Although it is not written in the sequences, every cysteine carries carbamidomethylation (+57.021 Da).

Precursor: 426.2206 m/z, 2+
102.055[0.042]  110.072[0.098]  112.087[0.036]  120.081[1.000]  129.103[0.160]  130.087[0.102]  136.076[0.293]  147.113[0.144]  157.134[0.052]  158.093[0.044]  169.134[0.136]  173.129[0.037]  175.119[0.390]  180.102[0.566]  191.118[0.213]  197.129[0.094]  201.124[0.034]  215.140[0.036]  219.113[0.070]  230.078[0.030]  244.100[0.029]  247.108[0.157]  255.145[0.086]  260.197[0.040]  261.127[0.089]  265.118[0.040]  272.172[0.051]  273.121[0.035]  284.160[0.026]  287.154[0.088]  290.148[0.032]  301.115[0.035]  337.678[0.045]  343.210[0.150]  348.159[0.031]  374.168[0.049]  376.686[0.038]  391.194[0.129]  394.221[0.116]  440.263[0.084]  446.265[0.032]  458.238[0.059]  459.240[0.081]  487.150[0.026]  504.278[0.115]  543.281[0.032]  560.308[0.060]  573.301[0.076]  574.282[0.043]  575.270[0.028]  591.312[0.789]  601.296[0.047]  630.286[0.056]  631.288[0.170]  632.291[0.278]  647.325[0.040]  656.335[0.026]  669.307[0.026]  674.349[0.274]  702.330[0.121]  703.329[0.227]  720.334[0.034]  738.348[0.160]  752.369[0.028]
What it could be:
1. LM[Oxidation]SLTDR	99%
Modified residues: oxidation on M2; Elemental formula: C34H62N10O13S; Monoisotopic mass: 850.4219 Da; Error: +5.6 ppm; Cleavages seen: 6 of 6; From protein: Endoplasmin-like protein (101743498, H9U396); Protein's organism: Bombyx mori; Observed mass: 850.427 Da
Fragment annotation: 112.087 is immonium R-NH3; 158.093 is y1-NH3; 175.119 is y1; 197.129 is b2-CH4SO; 261.127 is b2; 273.121 is y2-NH3; 284.160 is b3-CH4SO; 287.154 is y5-H2O++; 290.148 is y2; 348.159 is b3; 374.168 is y3-NH3; 391.194 is y3; 394.221 is precursor-CH4SO++; 504.278 is y4; 573.301 is y5-H2O; 574.282 is y5-NH3; 591.312 is y5; 674.349 is y6-CH4SO; 720.334 is y6-H2O; 738.348 is y6

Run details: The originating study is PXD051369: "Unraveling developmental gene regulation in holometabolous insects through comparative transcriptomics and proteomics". The sample comes from Bombyx mori. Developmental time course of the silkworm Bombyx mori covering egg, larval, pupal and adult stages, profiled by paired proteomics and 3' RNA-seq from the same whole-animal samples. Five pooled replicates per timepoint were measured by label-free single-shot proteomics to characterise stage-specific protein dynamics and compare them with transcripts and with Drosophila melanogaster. Recorded for this sample: material: whole animal; time: pupa, day 3 post-pupation; stage: pupa. Proteins were digested with trypsin. Fragmentation by HCD; spectra measured on Orbitrap Exploris 480.